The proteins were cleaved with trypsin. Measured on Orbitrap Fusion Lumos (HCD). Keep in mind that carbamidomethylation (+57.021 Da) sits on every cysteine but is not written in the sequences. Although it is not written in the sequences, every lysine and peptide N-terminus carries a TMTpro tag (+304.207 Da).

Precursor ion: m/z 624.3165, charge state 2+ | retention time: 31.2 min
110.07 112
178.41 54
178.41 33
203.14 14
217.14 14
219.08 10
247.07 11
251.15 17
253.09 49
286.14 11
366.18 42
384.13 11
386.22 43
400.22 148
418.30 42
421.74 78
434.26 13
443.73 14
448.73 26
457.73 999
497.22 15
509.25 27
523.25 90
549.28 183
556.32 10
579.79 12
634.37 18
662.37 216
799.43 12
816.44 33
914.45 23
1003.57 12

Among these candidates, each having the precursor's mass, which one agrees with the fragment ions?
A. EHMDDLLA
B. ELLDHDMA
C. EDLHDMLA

Best fit: C

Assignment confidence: 0.99
Fragment ions: [(203.14, "y2"), (434.26, "b1"), (549.28, "b2"), (662.37, "b3"), (799.43, "b4"), (400.22, "b4++"), (914.45, "b5"), (457.73, "b5++"), (523.25, "b6++"), (579.79, "b7++"), (448.73, "b5-H2O++"), (634.37, "a3"), (219.08, "DM-CO internal"), (247.07, "DM internal"), (251.15, "LH internal"), (253.09, "HD internal"), (366.18, "DLH internal"), (384.13, "HDM internal"), (497.22, "LHDM internal"), (110.07, "H immonium")]